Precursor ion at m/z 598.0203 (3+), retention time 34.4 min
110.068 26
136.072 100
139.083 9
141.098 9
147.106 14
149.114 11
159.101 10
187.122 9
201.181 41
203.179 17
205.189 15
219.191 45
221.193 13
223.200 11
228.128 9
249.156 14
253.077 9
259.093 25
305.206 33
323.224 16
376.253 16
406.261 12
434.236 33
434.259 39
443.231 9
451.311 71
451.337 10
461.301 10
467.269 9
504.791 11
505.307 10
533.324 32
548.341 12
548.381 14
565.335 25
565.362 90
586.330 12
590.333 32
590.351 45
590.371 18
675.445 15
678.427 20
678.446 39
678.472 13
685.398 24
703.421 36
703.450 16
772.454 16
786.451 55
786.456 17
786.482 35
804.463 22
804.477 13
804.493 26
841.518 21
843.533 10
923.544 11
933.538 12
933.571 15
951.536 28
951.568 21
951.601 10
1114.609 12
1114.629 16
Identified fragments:
406.261 a1
434.259 b1
451.311 y1
533.324 b2
548.341 y2-NH3
565.362 y2
590.351 b3
678.446 y3
703.421 b4
786.456 b5-H2O
804.477 b5
841.518 y4
933.538 b6-H2O
951.536 b6
1114.609 b7
Proposed peptides: {"(+304.21)-EVGLTFYLNK(+304.21)": 0.99}
Mods: an iTRAQ 8-plex tag on the N-terminus and an iTRAQ 8-plex tag on K10
Theoretical neutral mass: 1791.0392 Da
Precursor mass error: -0.1 ppm
Intensity explained: 33%
Cleavages seen: 9 of 9

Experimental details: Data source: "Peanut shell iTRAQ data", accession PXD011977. The sample under study is from Arachis hypogaea. Proteomic identification and quantitation of peanut shells under different treatment conditions. Samples were iTRAQ-labelled, pooled into two multiplexed sets, and each set was separated into high-pH reversed-phase fractions analysed by LC-MS/MS. Sample details: run type: fraction series; material: shell; extract: high-pH reversed-phase peptide fraction; itraq channels: mixed treatment conditions. Digestion: trypsin. Tandem mass spectra were obtained on TripleTOF 5600.